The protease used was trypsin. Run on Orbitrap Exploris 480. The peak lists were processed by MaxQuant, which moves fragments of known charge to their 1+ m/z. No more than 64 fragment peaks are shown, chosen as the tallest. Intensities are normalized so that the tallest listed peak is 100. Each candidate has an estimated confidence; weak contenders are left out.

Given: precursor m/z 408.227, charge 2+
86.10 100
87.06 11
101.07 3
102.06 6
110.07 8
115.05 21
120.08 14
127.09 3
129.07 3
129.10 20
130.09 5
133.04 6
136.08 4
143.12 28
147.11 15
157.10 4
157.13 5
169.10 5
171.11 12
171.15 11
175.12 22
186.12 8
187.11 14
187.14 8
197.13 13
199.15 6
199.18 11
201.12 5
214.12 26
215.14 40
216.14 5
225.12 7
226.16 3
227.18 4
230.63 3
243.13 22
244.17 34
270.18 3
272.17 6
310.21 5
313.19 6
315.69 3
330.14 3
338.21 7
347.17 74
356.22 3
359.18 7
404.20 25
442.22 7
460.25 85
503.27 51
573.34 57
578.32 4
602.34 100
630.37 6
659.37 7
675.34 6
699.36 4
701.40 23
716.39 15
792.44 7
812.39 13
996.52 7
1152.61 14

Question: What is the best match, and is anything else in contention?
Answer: (carb)-AVVVC(cam)PK [85%]; something else [15%]

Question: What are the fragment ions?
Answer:
602.34  y5
503.27  y4
244.17  y2
214.12  b2
404.20  y3
701.40  y6
115.05  b1
129.10  y1-H2O
147.11  y1
87.06  a1
186.12  a2
359.18  internal VVC(cam)
133.04  Imm-C(cam)
313.19  b3
130.09  y1-NH3
226.16  y2-H2O

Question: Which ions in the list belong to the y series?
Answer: y1, y2, y3, y4, y5 and y6.